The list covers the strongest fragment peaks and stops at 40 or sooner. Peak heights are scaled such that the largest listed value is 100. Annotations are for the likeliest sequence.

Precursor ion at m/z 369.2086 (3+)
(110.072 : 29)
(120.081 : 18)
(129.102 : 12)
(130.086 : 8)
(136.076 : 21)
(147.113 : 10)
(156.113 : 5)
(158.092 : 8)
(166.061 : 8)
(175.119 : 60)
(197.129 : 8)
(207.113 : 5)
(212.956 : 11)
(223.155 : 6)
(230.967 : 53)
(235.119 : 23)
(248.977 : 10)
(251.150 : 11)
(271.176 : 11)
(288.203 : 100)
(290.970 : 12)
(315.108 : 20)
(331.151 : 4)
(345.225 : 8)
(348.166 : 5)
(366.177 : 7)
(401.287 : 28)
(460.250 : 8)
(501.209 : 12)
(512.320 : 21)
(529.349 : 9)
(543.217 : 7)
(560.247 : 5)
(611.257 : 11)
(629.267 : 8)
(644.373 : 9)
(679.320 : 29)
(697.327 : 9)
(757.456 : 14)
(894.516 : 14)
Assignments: 175.119 y1+ +R; 288.203 y2+ +I; 401.287 y3+ +I; 529.349 y4+ +Q; 644.373 y5+ +D; 757.456 y6+ +L; 894.516 y7+ +H; 158.092 y1-NH3+; 271.176 y2-NH3+; 512.320 y4-NH3+; 331.151 b3-H2O+; 560.247 b5-NH3+; 223.155 internal HL-CO; 235.119 internal PH; 251.150 internal HL; 366.177 internal HLD; 110.072 Imm-H
Candidates, best first:
  NPHLDQIIR (99%)
Theoretical neutral mass: 1104.6040 Da | Precursor error: -0.0 ppm | Intensity explained: 55% | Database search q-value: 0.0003 | Protein: 5-demethoxyubiquinone hydroxylase, mitochondrial (LOC118277723, A0A2H1VMU5) | Location: 28-36 | Species: Spodoptera frugiperda | Residues whose order the peaks leave open: N1-P2

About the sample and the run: Species in the dataset: Spodoptera frugiperda and Trichoplusia ni. Digest: trypsin. Processing: isotope clusters collapsed and converted to charge 1; other peaks left as measured.